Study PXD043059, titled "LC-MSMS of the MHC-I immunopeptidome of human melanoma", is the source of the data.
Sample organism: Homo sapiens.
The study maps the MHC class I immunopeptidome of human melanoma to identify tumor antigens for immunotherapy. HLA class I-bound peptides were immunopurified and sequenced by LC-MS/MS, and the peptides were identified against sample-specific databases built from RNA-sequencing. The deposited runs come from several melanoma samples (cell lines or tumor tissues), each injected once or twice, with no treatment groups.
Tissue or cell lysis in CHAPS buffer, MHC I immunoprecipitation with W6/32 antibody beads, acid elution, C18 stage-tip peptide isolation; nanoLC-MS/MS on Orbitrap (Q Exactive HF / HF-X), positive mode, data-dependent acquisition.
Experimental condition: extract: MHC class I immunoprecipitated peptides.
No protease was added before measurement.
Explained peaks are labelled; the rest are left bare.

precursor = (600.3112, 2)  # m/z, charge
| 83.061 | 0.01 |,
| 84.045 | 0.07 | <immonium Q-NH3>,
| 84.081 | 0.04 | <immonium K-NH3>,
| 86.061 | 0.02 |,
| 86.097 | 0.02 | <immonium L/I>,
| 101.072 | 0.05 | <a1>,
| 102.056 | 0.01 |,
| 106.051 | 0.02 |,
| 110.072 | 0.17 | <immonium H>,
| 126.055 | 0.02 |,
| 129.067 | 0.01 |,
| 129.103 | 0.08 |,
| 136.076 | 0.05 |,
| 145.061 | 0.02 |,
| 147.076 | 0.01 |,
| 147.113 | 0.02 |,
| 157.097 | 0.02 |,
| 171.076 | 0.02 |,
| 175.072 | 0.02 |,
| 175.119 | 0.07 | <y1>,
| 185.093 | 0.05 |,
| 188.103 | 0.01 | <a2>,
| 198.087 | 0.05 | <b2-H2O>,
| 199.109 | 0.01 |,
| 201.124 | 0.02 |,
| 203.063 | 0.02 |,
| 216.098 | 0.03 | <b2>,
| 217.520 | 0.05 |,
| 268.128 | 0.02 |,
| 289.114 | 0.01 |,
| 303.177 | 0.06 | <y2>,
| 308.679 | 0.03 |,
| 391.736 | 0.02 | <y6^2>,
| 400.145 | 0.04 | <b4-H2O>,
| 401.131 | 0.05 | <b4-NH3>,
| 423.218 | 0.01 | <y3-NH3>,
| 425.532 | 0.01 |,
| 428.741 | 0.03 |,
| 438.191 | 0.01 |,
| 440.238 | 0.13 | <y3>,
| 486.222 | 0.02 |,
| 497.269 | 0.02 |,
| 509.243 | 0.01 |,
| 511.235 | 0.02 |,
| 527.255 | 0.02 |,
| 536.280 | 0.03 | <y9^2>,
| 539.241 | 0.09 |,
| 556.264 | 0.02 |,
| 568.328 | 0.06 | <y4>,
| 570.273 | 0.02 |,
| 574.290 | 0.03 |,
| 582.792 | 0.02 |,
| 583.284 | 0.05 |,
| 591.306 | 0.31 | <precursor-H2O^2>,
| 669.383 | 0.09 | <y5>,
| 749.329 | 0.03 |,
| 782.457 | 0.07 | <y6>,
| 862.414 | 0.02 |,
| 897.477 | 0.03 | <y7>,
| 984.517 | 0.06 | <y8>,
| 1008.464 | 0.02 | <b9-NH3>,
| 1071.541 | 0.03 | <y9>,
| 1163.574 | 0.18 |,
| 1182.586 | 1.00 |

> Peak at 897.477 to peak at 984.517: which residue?
Gap 87.040: serine (S), residue mass 87.032.

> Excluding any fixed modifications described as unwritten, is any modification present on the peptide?
Nope.

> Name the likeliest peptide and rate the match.
QSSDLTKHQR (confidence 0.99)

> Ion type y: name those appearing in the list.
y1, y2, y3, y4, y5, y6, y7, y8 and y9.

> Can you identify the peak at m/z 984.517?
The identity of the m/z 984.517 peak is y8: the last 8 residues (SDLTKHQR), charge 1+.

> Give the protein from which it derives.
Zinc finger protein with KRAB and SCAN domains 1 (ZKSCAN1, P17029), residues 472 to 481.